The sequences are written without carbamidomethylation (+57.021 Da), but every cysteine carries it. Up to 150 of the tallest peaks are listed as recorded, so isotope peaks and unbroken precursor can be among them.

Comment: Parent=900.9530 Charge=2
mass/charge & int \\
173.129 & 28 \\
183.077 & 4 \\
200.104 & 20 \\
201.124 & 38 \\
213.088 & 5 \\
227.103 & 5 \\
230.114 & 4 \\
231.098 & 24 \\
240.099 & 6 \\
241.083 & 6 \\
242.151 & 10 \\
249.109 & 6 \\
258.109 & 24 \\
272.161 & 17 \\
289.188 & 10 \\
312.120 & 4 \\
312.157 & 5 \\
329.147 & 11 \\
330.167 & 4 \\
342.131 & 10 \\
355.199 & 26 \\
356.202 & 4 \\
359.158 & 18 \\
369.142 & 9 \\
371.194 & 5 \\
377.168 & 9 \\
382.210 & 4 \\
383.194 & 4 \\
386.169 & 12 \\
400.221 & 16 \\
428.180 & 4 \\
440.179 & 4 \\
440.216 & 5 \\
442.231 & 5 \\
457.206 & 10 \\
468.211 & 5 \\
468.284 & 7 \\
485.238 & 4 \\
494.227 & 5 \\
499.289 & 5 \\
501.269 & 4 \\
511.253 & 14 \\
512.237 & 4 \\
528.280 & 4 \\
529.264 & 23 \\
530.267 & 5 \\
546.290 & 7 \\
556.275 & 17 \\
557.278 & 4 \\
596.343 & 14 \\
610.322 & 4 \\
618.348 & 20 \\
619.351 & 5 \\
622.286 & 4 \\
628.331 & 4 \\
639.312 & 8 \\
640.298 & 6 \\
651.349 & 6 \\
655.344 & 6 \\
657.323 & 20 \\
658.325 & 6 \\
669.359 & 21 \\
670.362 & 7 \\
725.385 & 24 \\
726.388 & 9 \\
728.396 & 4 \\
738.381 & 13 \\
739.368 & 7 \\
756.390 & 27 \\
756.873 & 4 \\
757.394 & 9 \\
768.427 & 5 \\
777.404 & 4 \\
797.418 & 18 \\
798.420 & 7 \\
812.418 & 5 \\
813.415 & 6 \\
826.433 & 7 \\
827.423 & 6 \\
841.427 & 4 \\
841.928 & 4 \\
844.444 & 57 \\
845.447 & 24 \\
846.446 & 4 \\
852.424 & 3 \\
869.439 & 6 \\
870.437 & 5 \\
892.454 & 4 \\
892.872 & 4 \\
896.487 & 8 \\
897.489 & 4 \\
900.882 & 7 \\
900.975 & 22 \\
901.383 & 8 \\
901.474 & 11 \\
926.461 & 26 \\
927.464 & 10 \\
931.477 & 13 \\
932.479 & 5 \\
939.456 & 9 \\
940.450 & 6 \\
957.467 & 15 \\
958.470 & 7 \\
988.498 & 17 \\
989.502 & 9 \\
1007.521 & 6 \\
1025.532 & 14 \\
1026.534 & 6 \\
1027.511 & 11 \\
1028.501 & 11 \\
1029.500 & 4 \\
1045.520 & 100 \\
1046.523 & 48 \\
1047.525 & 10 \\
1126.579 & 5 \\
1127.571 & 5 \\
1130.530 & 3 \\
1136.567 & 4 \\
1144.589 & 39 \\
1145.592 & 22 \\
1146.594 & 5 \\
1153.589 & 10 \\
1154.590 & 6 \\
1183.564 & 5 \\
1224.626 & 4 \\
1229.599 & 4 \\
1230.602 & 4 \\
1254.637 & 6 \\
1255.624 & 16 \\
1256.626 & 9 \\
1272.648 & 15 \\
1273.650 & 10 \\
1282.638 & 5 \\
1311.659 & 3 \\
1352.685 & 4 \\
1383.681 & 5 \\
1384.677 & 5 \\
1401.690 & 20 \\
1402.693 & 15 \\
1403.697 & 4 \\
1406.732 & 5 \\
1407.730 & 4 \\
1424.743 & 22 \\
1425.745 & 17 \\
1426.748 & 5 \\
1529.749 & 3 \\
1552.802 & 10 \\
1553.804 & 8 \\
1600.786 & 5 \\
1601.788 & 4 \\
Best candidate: SLAQEQVGGSPEKLQET [99%]
PTMs: none
Elemental formula: C75H125N21O30
Calculated mass: 1799.8901 Da
Intensity explained: 75%
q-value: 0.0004
Peptide ends: one end was not made by the enzyme
Stretches of unproven order: S1-L2, P11-E12
Marked peaks: 1045.520: y10; 844.444: y7; 1046.523: y10+i; 1144.589: y11; 201.124: b2; 173.129: a2; 756.390: b7; 355.199: int(PEK); 231.098: y2-H2O; 258.109: int(QE); 845.447: y7+i; 725.385: int(PEKLQE); 529.264: b5; 1145.592: y11+i; 1424.743: b14; 1401.690: y13; 618.348: y5; 200.104: int(AQ); 657.323: b6; 359.158: y3-H2O; 1425.745: b14+i; 272.161: b3; 988.498: y9; 400.221: b4; 1255.624: y12-NH3; 1272.648: y12; 957.467: b10; 1402.693: y13+i; 511.253: b5-H2O; 596.343: int(PEKLQ); 738.381: b7-H2O; 931.477: y8; 386.169: int(QEQ); 329.147: int(AQE); 1027.511: y10-H2O; 1028.501: y10-NH3; 1273.650: y12+i; 457.206: int(AQEQ); 242.151: int(LQ); 1552.802: b15; 1047.525: y10+2i; 377.168: y3; 939.456: b10-H2O; 757.394: b7+i; 726.388: int(PEKLQE)+i; 1256.626: y12-NH3+i; 989.502: y9+i; 639.312: b6-H2O; 1553.804: b15+i; 739.368: b7-NH3; 958.470: b10+i; 468.284: int(PEKL); 826.433: y7-H2O; 640.298: b6-NH3; 240.099: int(QE-H2O); 813.415: b8; 249.109: y2; 1254.637: y12-H2O; 827.423: y7-NH3; 658.325: b6+i; 1426.748: b14+2i; 932.479: y8+i; 371.194: int(LQE); 1183.564: b12; 499.289: int(EKLQ); 1384.677: y13-H2O+i; 227.103: int(PE); 1383.681: y13-H2O; 1406.732: b14-H2O; 1127.571: y11-NH3; 1146.594: y11+2i; 530.267: b5+i; 442.231: int(LAQE); 1126.579: y11-H2O; 619.351: y5+i; 1600.786: y15; 485.238: int(QEQV); 512.237: b5-NH3; 846.446: y7+2i; 1029.500: y10-NH3+i; 1407.730: b14-H2O+i; 728.396: a7; 501.269: a5; 230.114: int(QE-CO); 841.427: b16^2; 382.210: b4-H2O; 356.202: int(PEK)+i; 841.928: b16^2+i; 1403.697: y13+2i; 1601.788: y15+i; 383.194: b4-NH3; 852.424: b9-H2O; 1311.659: b13; 1529.749: y14

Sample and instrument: The sample was prepared from Homo sapiens. The sample: method: Orbitrap Fusion Lumos, chymotrypsin digest, EThcD. The digesting enzyme was chymotrypsin. Fragmentation method: HCD.